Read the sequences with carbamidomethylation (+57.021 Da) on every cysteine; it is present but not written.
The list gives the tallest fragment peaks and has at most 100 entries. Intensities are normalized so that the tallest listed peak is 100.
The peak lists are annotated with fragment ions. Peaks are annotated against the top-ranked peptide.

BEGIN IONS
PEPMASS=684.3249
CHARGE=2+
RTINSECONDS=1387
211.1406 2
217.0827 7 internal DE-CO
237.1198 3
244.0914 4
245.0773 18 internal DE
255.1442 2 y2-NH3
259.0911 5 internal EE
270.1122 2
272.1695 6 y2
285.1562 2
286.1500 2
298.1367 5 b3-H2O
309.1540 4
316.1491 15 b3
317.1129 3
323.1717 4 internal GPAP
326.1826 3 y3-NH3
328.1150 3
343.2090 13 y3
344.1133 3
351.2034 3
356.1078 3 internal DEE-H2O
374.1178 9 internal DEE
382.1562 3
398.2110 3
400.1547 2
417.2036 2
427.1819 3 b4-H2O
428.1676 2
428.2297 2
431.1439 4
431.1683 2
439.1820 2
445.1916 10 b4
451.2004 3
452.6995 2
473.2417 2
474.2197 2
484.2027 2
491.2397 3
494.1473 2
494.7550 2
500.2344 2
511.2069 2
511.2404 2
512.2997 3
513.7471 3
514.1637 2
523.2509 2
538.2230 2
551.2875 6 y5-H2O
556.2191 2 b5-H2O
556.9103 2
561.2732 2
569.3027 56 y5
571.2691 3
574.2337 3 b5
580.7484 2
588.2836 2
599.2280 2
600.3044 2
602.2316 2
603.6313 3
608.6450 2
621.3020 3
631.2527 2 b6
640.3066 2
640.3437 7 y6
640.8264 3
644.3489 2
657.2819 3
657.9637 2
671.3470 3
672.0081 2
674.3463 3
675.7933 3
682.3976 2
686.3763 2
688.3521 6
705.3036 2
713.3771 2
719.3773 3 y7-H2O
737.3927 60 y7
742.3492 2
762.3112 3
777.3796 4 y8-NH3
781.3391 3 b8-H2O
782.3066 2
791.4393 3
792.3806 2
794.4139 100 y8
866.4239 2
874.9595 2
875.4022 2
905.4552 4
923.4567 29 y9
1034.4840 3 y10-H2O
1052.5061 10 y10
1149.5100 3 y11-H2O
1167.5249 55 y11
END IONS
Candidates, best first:
* TVDEEGPAPEAPR, 0.99
Elemental formula: C57H90N16O23
Calculated mass: 1366.6365 Da
Explained intensity: 72%
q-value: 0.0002
From protein: ABC transporter F family member 4 (ABCF4, Q9M1H3)
Protein positions: 462-474
Organism: Arabidopsis thaliana
Measured neutral mass: 1366.635 Da
Stretches of unproven order: T1-V2, P9-E10, P12-R13

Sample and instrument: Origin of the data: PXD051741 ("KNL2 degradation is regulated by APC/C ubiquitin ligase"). Derived from Arabidopsis thaliana. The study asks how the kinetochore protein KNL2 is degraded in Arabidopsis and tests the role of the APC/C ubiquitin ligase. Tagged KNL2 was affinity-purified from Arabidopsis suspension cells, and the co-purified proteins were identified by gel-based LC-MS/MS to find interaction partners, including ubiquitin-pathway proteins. Sample details: extract: IgG bead affinity purification, in-gel tryptic digest. Cleaved with trypsin. Spectra were acquired on maXis.